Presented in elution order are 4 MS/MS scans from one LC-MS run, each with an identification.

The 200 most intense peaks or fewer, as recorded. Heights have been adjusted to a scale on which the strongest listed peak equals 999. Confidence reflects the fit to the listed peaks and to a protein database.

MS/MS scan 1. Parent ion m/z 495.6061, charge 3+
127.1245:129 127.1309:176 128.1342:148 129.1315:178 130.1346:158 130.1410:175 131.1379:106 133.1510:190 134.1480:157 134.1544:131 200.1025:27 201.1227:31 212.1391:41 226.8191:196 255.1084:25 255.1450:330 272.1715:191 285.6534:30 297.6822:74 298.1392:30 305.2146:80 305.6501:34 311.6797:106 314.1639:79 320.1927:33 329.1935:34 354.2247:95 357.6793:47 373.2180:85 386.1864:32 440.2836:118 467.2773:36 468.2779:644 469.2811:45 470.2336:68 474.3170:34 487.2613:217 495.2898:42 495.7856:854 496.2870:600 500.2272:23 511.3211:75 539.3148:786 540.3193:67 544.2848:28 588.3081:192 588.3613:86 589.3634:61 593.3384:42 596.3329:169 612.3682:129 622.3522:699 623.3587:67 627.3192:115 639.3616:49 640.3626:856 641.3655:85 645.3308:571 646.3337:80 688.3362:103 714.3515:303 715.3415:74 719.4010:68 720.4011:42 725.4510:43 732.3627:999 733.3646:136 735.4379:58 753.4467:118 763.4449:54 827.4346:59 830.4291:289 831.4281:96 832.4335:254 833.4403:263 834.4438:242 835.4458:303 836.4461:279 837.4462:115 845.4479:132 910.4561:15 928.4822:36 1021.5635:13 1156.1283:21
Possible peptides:
1. [TMTpro]-YATLSGTNTPR (0.99)
What each peak is: [(732.3627, "y7"), (640.3626, "b3"), (539.3148, "b2"), (622.3522, "b3-H2O"), (468.2779, "b1"), (645.3308, "y6"), (255.1450, "y2-NH3"), (714.3515, "y7-H2O"), (487.2613, "y4"), (588.3081, "y5"), (272.1715, "y2"), (133.1510, "tag reporter"), (129.1315, "tag reporter"), (127.1309, "tag reporter"), (130.1410, "tag reporter"), (130.1346, "tag reporter"), (134.1480, "tag reporter"), (128.1342, "tag reporter"), (733.3646, "y7 iso1"), (845.4479, "y8"), (134.1544, "tag reporter"), (127.1245, "tag reporter"), (612.3682, "a3"), (440.2836, "a1"), (753.4467, "b4"), (627.3192, "y6-H2O"), (131.1379, "tag reporter"), (373.2180, "y3"), (641.3655, "b3 iso1"), (646.3337, "y6 iso1"), (305.2146, "tag ion"), (314.1639, "y6-H2O++"), (511.3211, "a2"), (715.3415, "y7-NH3"), (470.2336, "y4-NH3"), (540.3193, "b2 iso1"), (623.3587, "b3-H2O iso1"), (827.4346, "y8-H2O"), (735.4379, "b4-H2O"), (357.6793, "y7-H2O++"), (469.2811, "b1 iso1"), (725.4510, "a4"), (928.4822, "y9-H2O"), (201.1227, "internal LS"), (285.6534, "y5-H2O++")]

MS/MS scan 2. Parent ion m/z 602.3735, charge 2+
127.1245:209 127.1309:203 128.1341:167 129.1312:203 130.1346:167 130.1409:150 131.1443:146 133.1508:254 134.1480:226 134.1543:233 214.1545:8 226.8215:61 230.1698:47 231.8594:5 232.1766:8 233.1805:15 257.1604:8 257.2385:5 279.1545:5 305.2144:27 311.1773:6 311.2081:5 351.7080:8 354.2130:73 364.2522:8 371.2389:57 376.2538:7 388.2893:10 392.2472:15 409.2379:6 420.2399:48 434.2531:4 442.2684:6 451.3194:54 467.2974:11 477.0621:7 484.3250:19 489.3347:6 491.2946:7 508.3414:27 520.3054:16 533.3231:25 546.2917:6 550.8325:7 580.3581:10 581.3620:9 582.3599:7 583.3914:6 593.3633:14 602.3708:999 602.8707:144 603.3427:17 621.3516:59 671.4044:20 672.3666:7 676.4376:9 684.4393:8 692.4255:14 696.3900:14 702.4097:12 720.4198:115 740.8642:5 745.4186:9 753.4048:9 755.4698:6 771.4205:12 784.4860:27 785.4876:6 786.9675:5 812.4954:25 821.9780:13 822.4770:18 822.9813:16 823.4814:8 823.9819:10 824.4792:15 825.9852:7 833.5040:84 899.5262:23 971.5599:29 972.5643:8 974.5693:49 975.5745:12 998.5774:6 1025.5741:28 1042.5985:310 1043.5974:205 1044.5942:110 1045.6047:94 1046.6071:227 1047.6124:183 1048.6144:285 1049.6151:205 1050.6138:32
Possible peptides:
1. [TMTpro]-SGATVIPVR (0.99)
What each peak is: [(602.3708, "parent++"), (133.1508, "tag reporter"), (134.1543, "tag reporter"), (134.1480, "tag reporter"), (127.1245, "tag reporter"), (127.1309, "tag reporter"), (129.1312, "tag reporter"), (128.1341, "tag reporter"), (130.1346, "tag reporter"), (130.1409, "tag reporter"), (131.1443, "tag reporter"), (602.8707, "parent++ iso1"), (720.4198, "b5"), (833.5040, "b6"), (354.2130, "y3-NH3"), (621.3516, "b4"), (371.2389, "y3"), (305.2144, "tag ion"), (812.4954, "y8"), (484.3250, "y4"), (520.3054, "b3"), (392.2472, "b1"), (692.4255, "a5"), (593.3633, "parent-H2O++"), (702.4097, "b5-H2O"), (467.2974, "y4-NH3"), (684.4393, "y6"), (257.1604, "y2-NH3"), (364.2522, "a1"), (583.3914, "y5"), (755.4698, "y7")]

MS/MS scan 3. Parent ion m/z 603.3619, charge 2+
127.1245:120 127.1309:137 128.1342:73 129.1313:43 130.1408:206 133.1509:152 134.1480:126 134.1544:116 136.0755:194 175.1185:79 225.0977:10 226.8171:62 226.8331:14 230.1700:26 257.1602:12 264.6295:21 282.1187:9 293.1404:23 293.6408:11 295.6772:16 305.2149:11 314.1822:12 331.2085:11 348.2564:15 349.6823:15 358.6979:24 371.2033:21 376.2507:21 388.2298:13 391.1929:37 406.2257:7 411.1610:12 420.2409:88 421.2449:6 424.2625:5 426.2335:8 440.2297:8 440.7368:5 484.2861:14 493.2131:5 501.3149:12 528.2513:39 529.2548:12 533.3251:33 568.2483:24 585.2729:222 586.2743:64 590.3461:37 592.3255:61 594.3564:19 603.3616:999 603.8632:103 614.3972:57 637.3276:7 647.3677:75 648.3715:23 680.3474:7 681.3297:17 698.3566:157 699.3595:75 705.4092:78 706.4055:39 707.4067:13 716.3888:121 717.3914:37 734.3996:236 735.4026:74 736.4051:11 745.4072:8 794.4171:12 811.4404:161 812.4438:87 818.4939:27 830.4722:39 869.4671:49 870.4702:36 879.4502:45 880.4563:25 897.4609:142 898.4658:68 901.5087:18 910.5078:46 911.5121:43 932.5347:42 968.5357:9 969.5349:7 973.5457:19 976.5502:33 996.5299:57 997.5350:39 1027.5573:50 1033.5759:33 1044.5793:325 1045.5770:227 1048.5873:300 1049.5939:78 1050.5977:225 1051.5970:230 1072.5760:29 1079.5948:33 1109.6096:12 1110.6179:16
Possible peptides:
1. [TMTpro]-ASELLGGVR (0.90)
What each peak is: [(603.3616, "parent++"), (130.1408, "tag reporter"), (133.1509, "tag reporter"), (127.1309, "tag reporter"), (134.1480, "tag reporter"), (127.1245, "tag reporter"), (134.1544, "tag reporter"), (603.8632, "parent++ iso1"), (175.1185, "y1"), (705.4092, "b4"), (128.1342, "tag reporter"), (592.3255, "b3"), (614.3972, "y6"), (129.1313, "tag reporter"), (932.5347, "b7"), (830.4722, "y8"), (818.4939, "b5"), (376.2507, "b1"), (371.2033, "y4-NH3"), (594.3564, "parent-H2O++"), (348.2564, "a1"), (484.2861, "y5-NH3"), (388.2298, "y4"), (314.1822, "y3-NH3"), (501.3149, "y5"), (257.1602, "y2-NH3"), (305.2149, "tag ion"), (331.2085, "y3")]
Probably co-isolated: [TMTpro]-DLGGSYVLIGHSER (3+), giving y3 391.1929, y4 528.2513, b2 533.3251, y5 585.2729, b3 590.3461, b4 647.3677, y6 698.3566, b5 734.3996, y7 811.4404, b6 897.4609, y8 910.5078, b7 996.5299, b8 1109.6096

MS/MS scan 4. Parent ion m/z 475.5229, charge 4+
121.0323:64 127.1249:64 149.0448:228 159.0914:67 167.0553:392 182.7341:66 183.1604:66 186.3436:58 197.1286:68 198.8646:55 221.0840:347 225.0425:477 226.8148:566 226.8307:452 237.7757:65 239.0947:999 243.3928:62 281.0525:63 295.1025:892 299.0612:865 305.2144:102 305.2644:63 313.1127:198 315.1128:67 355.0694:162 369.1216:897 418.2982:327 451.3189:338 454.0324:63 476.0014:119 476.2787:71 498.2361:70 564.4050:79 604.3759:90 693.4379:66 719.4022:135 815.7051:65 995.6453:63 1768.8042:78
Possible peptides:
1. [TMTpro]-IWDSTDALELK[TMTpro] (0.90)
What each peak is: [(451.3189, "y1"), (418.2982, "b1"), (719.4022, "b3"), (305.2144, "tag ion"), (604.3759, "b2"), (564.4050, "y2"), (159.0914, "imm. W"), (693.4379, "y3"), (127.1249, "tag reporter")]

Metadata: For digestion, trypsin was used. The instrument was Orbitrap Fusion Lumos.